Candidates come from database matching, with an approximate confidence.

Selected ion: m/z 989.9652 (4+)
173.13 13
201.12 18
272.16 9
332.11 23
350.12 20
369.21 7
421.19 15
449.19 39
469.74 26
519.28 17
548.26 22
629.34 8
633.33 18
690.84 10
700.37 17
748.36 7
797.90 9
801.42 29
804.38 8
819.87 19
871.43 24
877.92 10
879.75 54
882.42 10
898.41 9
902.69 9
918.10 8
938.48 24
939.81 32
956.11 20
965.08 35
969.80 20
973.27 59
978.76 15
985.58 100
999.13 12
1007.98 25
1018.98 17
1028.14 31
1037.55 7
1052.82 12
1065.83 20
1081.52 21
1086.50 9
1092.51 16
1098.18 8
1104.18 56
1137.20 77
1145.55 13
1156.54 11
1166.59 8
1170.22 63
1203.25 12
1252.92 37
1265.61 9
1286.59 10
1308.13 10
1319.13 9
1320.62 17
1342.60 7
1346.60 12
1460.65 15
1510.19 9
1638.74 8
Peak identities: no ion series assigned
Best match: no confident match
Precursor neutral mass: 3955.832 Da

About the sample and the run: The enzyme used for digestion was trypsin. The spectra were recorded on LTQ Orbitrap Elite.